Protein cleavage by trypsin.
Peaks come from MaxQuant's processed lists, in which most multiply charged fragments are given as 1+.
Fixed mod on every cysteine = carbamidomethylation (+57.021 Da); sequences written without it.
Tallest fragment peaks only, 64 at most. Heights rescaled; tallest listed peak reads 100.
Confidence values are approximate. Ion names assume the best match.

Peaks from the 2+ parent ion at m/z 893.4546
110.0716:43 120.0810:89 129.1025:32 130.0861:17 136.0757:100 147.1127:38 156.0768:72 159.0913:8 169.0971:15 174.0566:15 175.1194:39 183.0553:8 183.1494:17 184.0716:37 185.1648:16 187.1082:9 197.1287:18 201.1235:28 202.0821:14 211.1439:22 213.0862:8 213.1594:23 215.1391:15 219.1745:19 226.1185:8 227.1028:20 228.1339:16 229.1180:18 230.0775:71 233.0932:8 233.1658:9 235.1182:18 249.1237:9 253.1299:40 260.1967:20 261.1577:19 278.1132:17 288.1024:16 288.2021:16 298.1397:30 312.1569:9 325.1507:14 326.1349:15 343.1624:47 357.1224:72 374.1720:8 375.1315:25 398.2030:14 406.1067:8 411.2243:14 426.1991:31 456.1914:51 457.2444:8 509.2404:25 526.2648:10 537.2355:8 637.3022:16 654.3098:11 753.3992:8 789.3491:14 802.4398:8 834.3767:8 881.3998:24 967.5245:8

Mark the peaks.
156.08 is y1 +H, 398.20 is y3 +IE, 526.26 is y4 +Q, 753.40 is y6 +VQ, 967.52 is y8 +LT, 230.08 is b2 +ND, 343.16 is b3 +L, 509.24 is y4-NH3, 637.30 is y5-NH3, 325.15 is b3-H2O, 326.13 is b3-NH3, 426.20 is b4-H2O, 202.08 is a2, 457.24 is int. TVQQ, 110.07 is imm. H, 120.08 is imm. F

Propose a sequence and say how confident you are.
NDLTFLDLTVQQIEH
Confidence in the match: near certain, 99%
Alternative assignments: none in contention

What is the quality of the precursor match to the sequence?
From the calculated m/z, 893.4545, an error of +0.1 ppm follows.

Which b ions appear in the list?
b2 and b3.

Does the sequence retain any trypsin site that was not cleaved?
Zero.